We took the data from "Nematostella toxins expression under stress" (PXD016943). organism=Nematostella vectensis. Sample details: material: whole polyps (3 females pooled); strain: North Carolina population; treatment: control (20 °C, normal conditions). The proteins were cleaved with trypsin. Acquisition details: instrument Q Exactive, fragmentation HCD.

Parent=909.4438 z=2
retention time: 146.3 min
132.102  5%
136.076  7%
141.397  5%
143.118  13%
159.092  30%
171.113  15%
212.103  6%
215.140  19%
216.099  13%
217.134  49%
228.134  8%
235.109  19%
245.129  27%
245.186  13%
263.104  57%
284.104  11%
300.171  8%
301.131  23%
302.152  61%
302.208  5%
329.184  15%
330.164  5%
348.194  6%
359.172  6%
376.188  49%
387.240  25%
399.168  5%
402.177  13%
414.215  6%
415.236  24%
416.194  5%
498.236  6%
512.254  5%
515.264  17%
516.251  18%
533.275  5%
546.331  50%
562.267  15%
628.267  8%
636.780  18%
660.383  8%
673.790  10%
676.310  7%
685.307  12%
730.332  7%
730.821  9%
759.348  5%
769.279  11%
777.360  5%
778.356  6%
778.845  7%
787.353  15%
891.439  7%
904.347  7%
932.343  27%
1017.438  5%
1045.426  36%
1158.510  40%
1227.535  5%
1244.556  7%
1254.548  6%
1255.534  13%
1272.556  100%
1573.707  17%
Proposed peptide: ASNDEDHYLLNPFGLL
Estimated confidence: 99%
Calculated mass: 1816.8632 Da; Error: +5.4 ppm; Intensity explained: 48%; Backbone bonds with an ion: 9 of 15; Peptide ends: one end was not made by the enzyme
Assignments:
132.102  5% (y1)
136.076  7% (Imm-Y)
141.397  5% (?)
143.118  13% (?)
159.092  30% (?)
171.113  15% (?)
212.103  6% (?)
215.140  19% (?)
216.099  13% (?)
217.134  49% (?)
228.134  8% (?)
235.109  19% (?)
245.129  27% (?)
245.186  13% (y2)
263.104  57% (?)
284.104  11% (?)
300.171  8% (?)
301.131  23% (?)
302.152  61% (internal PFG)
302.208  5% (y3)
329.184  15% (?)
330.164  5% (?)
348.194  6% (?)
359.172  6% (internal NPF)
376.188  49% (?)
387.240  25% (?)
399.168  5% (?)
402.177  13% (?)
414.215  6% (internal HYL)
415.236  24% (internal PFGL)
416.194  5% (internal NPFG)
498.236  6% (?)
512.254  5% (?)
515.264  17% (?)
516.251  18% (?)
533.275  5% (?)
546.331  50% (y5)
562.267  15% (?)
628.267  8% (b11-NH3²⁺)
636.780  18% (b11²⁺)
660.383  8% (?)
673.790  10% (?)
676.310  7% (?)
685.307  12% (b12²⁺)
730.332  7% (?)
730.821  9% (?)
759.348  5% (?)
769.279  11% (b7)
777.360  5% (?)
778.356  6% (?)
778.845  7% (b14-NH3²⁺)
787.353  15% (b14²⁺)
891.439  7% (?)
904.347  7% (a8)
932.343  27% (b8)
1017.438  5% (a9)
1045.426  36% (b9)
1158.510  40% (b10)
1227.535  5% (?)
1244.556  7% (a11)
1254.548  6% (b11-H2O)
1255.534  13% (b11-NH3)
1272.556  100% (b11)
1573.707  17% (b14)